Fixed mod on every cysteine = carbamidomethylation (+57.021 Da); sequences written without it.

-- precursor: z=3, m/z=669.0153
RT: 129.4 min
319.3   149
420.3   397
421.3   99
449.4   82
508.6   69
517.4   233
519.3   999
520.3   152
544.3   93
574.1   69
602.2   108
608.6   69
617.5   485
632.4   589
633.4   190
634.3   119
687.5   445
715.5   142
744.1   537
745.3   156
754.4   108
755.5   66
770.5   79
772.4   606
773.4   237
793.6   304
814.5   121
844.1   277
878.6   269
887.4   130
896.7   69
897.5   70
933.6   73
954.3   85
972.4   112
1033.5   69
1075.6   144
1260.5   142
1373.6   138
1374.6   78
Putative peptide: ITDDDLVSICQLIVTSGR - 0.90
Mass error: +2.1 ppm; Cleavages seen: 8 of 17; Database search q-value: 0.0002; Source protein: LanC-like protein 3 homolog (CG2061, Q9Y0Y7); Protein positions: 184-201; Taxon: Drosophila melanogaster
Fragment ions:
519.3 → y5
772.4 → b7
632.4 → y6
744.1 → b13^2
617.5 → y11^2
687.5 → b12^2
420.3 → y4
793.6 → b14^2
844.1 → b15^2
878.6 → b16-H2O^2
773.4 → b7 isotope
517.4 → y9^2
633.4 → y6 isotope
520.3 → y5 isotope
319.3 → y3
1260.5 → b11
1373.6 → b12
972.4 → b9
754.4 → b7-H2O
421.3 → y4 isotope
1374.6 → b12 isotope
608.6 → y11-H2O^2
574.1 → y10^2
1033.5 → y9
755.5 → b7-H2O isotope

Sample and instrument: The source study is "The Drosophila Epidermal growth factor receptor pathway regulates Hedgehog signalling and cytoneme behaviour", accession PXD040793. Taxonomy: Drosophila melanogaster. Experimental condition: material: whole larvae; genotype: act-Gal4, Gal80ts > UAS-Ihog-RFP; treatment: RFP-Trap pull-down of Ihog-RFP; time: 18 h transgene expression; extract: RFP-Trap immunoprecipitate. The proteins had been digested by trypsin. Tandem mass spectra were obtained on LTQ Orbitrap Velos by means of CID fragmentation. Fragment m/z values are accurate only to about 0.5.